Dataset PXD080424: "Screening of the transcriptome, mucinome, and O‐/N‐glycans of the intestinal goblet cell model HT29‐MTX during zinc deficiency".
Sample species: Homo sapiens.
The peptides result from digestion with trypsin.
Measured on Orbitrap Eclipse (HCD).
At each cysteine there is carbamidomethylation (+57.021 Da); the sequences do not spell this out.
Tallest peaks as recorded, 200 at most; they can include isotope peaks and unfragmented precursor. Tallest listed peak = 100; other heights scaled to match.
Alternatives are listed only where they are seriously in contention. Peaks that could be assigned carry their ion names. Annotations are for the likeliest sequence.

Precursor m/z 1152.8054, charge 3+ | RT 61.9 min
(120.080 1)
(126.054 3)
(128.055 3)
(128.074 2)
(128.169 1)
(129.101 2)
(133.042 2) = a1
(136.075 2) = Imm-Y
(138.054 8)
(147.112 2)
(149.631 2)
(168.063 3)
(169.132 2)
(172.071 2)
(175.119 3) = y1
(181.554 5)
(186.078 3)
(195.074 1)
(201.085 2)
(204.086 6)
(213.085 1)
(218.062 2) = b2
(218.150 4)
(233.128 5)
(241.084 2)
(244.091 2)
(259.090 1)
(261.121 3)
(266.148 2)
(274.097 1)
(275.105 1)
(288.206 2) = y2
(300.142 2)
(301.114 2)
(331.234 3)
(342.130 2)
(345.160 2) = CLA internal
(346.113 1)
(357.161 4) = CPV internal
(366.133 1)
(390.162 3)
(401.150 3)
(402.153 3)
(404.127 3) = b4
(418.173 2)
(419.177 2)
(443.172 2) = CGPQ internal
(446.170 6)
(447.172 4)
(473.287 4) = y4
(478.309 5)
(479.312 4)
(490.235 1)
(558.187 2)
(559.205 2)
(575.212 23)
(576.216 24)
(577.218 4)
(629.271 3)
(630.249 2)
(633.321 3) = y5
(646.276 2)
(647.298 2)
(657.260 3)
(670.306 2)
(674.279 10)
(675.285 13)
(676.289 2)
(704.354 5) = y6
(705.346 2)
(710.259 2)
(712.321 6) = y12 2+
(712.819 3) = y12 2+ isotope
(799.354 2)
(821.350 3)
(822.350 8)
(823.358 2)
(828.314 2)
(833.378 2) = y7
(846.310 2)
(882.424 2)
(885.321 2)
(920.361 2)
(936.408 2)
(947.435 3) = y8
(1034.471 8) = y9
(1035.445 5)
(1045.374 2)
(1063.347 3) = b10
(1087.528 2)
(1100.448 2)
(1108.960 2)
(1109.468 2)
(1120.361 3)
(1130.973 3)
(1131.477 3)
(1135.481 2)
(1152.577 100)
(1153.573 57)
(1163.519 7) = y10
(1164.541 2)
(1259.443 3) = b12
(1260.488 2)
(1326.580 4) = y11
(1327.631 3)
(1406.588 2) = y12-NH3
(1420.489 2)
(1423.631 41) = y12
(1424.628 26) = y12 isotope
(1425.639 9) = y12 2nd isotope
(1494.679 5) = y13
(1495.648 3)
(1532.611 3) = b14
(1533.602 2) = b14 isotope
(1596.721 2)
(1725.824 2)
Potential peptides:
1) CGEGCGPQGCPVCLAEETAPYESNEACGQLR 0.99
Mods: only the fixed ones
Error: -0.0 ppm
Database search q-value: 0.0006
From protein: IgGFc-binding protein (FCGBP, Q9Y6R7)
Residues: 5024-5054
Observed mass: 3455.394 Da
Order taken from the database: C1-G2, E3-G4, C5-C10, P11-V12, C13-L14, A15-T18, G28-Q29